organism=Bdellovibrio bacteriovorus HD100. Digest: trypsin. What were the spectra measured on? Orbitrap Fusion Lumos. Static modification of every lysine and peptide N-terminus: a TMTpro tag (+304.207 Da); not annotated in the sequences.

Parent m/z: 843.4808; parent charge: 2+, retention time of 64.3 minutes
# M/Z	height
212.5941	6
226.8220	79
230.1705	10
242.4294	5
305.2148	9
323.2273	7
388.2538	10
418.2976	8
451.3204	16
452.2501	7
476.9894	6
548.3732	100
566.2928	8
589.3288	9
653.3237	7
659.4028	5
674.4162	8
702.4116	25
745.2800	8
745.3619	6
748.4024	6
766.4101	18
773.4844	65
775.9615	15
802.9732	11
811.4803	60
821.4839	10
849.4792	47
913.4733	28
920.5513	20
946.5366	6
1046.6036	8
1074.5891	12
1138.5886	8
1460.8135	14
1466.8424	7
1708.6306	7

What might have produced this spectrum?
M[Oxidation]NSLFPQPK
Estimated confidence: secure

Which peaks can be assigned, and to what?
548.3732 y2+, 773.4844 y4+, 811.4803 parent-CH4SO++, 849.4792 b5-CH4SO+, 913.4733 b5+, 702.4116 b4-CH4SO+, 920.5513 y5+, 766.4101 b4+, 451.3204 y1+, 1074.5891 b7-CH4SO+, 305.2148 whole tag, 589.3288 b3-CH4SO+, 1138.5886 b7+, 566.2928 b2+, 452.2501 b1+, 653.3237 b3+, 946.5366 b6-CH4SO+, 748.4024 b4-H2O+, 659.4028 y3-NH3+

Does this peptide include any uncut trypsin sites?
Missed sites: 0.